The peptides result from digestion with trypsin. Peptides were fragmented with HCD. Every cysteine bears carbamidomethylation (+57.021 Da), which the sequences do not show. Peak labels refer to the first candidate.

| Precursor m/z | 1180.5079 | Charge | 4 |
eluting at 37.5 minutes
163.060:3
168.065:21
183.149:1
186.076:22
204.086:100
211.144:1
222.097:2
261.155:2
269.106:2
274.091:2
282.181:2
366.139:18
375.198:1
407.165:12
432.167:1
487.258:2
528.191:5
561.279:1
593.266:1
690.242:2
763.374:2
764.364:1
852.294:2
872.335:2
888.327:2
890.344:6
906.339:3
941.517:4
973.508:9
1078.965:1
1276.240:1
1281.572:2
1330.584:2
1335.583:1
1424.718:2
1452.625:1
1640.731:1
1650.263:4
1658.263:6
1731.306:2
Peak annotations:
204.086	oxonium HexNAc
186.076	oxonium HexNAc-H2O
168.065	oxonium HexNAc-2H2O
366.139	oxonium HexHexNAc
890.344	b7
528.191	oxonium Hex2HexNAc
941.517	y9
1650.263	Y1++
269.106	b2
282.181	internal-PIA
872.335	b7-H2O
261.155	y3
561.279	y5
375.198	y4
183.149	internal-PI-CO
432.167	b3
1276.240	Y4+++
211.144	internal-PI
ID: MHYDQSQPPYYN[Glycan:HexNAc4Hex5]VTAM[Oxidation]NVPIAVWNGGK (90%)
Mods: an N-glycan of composition HexNAc4Hex5 on N12 and oxidation on M16; Explained intensity: 76%; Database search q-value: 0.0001; Observed mass: 4718.002 Da; Order not shown by the fragments: M1-H2, D4-Q7, P8-V18, P19-V22, G25-K27